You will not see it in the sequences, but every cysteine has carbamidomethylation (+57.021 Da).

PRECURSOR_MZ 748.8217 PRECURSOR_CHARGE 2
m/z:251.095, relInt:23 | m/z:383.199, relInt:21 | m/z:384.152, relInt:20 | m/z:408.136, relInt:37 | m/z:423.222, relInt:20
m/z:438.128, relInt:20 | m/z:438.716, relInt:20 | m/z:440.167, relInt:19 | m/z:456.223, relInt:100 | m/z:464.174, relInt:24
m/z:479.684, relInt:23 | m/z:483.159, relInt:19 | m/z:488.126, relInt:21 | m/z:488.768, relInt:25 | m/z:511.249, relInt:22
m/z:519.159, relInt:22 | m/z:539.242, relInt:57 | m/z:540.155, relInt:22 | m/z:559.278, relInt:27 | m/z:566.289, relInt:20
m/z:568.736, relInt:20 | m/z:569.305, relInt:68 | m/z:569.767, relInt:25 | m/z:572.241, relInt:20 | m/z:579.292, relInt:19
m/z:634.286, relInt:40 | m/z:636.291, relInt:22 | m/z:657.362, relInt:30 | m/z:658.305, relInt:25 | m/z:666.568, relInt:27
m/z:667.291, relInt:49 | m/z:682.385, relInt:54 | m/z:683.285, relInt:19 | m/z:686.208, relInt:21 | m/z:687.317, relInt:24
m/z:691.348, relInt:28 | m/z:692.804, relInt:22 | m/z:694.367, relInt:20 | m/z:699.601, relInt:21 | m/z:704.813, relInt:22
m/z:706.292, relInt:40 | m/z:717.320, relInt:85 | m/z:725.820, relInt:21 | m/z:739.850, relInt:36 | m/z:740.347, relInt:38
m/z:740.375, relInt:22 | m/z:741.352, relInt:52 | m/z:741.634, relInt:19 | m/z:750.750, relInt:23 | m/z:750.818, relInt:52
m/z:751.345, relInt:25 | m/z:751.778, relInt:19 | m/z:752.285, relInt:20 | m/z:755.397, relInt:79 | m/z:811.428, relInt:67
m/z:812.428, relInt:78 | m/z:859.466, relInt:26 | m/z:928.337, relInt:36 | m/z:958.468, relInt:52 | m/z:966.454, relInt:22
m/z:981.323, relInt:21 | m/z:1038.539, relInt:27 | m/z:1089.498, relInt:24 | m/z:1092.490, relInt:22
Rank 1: YDEMM(ox)ELLGSHR, almost certain, 98%
Mods: oxidation on M5; Calculated monoisotopic mass: 1495.6436 Da; Precursor mass error: -9.8 ppm; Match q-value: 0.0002; Observed mass: 1495.629 Da; Residues the ladder does not order: D2-E3, G9-R12
Fragment ions:
456.223	y4
569.305	y5
811.428	y7
682.385	y6
958.468	y8
667.291	y11^2
408.136	b3
928.337	b7
1089.498	y9
251.095	a2
686.208	b5

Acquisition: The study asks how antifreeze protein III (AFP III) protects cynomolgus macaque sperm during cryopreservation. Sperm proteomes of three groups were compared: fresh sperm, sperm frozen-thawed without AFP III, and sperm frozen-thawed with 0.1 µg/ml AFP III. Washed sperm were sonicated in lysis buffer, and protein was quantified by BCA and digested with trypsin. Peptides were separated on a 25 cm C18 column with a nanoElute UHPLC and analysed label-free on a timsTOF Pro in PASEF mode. Sample conditions: organism: Macaca fascicularis; material: sperm. Digestion of the proteins employed trypsin. Measurements were performed with timsTOF Pro as the instrument.